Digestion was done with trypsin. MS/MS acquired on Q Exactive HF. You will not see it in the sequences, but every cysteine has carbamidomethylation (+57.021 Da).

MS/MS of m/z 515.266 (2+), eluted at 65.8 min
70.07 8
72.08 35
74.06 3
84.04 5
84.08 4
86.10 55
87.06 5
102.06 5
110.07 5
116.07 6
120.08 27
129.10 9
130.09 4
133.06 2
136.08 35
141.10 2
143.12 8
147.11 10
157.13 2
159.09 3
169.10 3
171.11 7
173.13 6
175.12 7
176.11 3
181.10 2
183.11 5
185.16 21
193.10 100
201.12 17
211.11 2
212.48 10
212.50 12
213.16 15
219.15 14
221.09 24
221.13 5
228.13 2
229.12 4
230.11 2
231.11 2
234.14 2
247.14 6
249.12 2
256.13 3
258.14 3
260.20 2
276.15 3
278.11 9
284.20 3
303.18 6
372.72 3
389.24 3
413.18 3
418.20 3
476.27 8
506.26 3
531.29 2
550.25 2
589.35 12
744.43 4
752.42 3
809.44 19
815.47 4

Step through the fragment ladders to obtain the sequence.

The precursor at m/z 515.266 with charge 2+ has a neutral mass of 1028.517 Da.

The y series goes from the C-terminus, and its starting value is water plus a proton (19.018):
y1 147.11: +128.09 = K
y2 276.15: +129.04 = E
y3 389.24: +113.09 = L/I
y4 476.27: +87.03 = S
y5 589.35: +113.08 = L/I
y6 752.42: +163.07 = Y
y7 809.44: +57.02 = G
Taking the last y ion from MH+ leaves 220.08 = a gap, perhaps G + Y

Start at 1.007 (a proton) and follow the b series from the N-terminus:
b2 221.09: +220.08 = a gap, perhaps G + Y
b3 278.11: +57.02 = G

The steps fix (220.08 Da)GYLSLEK, where a mass stands for residues that they leave open. L = Leu or Ile.

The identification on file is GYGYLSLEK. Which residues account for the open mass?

220.08 = GY (calculated 220.085)
Calculated mass 1028.518 Da; observed 1028.517 Da.

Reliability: confident
Peak labels: 84.04 E-H2O immonium, 84.08 K-NH3 immonium, 86.10 L/I immonium, 102.06 E immonium, 129.10 y(1)-H2O+, 130.09 y(1)-NH3+, 136.08 Y immonium, 147.11 y(1)+, 173.13 internal-LS-CO, 183.11 internal-LS-H2O, 193.10 a(2)+, 201.12 internal-LS, 221.09 b(2)+, 258.14 y(2)-H2O+, 276.15 y(2)+, 278.11 b(3)+, 389.24 y(3)+, 476.27 y(4)+, 506.26 p-H2O++, 589.35 y(5)+, 752.42 y(6)+, 809.44 y(7)+